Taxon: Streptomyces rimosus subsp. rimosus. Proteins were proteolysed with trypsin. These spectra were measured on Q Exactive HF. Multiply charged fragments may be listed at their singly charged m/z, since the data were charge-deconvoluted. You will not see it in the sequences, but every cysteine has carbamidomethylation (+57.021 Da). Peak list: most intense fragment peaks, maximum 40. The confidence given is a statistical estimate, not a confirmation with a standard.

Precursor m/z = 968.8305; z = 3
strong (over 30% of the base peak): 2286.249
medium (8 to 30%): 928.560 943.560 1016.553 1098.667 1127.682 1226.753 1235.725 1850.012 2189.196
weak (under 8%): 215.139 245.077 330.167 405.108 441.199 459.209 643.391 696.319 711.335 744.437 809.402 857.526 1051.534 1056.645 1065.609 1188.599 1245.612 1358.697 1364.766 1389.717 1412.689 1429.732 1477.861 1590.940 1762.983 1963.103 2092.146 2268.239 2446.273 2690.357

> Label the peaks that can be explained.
{"y23": 2286.249, "y22": 2189.196, "y12": 1098.667, "y13": 1235.725, "y19": 1850.012, "y10": 928.560, "y14": 1364.766, "b3": 330.167, "y23-H2O": 2268.239, "y24": 2446.273, "y20": 1963.103, "y8": 744.437, "y15": 1477.861, "b2": 215.139, "y18": 1762.983, "b4": 459.209, "internal DE": 245.077, "y9": 857.526, "b4-H2O": 441.199, "internal DEC": 405.108, "y7": 643.391, "y21": 2092.146, "y16": 1590.940, "y26": 2690.357}

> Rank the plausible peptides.
TLDECPPELSGDIIEHGIALTGGGALLR
Match confidence: 99%
Next best: none close

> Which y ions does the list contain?
y7, y8, y9, y10, y12, y13, y14, y15, y16, y18, y19, y20, y21, y22, y23, y24 and y26.